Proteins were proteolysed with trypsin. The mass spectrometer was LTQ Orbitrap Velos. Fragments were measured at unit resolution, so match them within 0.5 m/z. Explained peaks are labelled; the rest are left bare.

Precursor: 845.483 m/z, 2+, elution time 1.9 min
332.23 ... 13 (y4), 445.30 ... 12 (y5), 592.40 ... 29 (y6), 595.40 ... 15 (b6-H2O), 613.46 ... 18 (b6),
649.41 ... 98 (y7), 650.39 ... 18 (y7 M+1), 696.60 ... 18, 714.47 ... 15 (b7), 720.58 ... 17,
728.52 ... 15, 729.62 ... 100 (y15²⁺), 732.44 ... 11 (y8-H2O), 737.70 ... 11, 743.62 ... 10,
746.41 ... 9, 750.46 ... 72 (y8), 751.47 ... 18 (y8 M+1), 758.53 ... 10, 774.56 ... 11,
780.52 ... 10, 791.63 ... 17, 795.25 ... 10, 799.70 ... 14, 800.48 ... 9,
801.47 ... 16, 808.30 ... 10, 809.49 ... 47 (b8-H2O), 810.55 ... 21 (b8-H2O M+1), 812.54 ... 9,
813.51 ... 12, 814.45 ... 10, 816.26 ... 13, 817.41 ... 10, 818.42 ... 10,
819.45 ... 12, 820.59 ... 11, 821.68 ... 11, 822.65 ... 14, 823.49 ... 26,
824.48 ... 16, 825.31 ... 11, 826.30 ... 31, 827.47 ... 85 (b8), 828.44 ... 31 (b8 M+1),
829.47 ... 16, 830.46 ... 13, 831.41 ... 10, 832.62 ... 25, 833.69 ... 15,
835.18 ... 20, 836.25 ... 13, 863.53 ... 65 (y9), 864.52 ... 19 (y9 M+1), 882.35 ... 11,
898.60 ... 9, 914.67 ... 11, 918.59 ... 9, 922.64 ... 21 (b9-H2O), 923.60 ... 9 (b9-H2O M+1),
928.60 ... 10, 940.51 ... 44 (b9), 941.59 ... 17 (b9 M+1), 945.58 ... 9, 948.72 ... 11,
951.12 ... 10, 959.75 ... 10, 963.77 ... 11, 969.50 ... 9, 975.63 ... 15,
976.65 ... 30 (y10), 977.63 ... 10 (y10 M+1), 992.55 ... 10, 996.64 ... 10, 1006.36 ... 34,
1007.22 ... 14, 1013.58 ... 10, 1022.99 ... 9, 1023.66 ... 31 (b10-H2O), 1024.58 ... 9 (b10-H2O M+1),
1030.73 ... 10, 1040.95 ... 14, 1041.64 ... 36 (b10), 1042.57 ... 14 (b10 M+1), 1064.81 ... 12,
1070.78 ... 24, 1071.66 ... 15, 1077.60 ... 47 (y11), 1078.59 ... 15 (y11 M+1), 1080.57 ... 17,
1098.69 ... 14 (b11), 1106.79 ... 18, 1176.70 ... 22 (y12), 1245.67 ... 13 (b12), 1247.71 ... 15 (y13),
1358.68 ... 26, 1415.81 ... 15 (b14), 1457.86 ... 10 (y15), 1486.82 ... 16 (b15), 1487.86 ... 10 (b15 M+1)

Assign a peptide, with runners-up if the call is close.
MTPIAVTLLTGFLGAGK [0.99]

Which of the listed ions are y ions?
y4, y5, y6, y7, y8, y9, y10, y11, y12, y13 and y15.

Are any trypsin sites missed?
Count: 0.

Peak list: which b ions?
b6, b7, b8, b9, b10, b11, b12, b14 and b15.

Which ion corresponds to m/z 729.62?
m/z 729.62 is y15²⁺: the last 15 residues (PIAVTLLTGFLGAGK), charge 2+.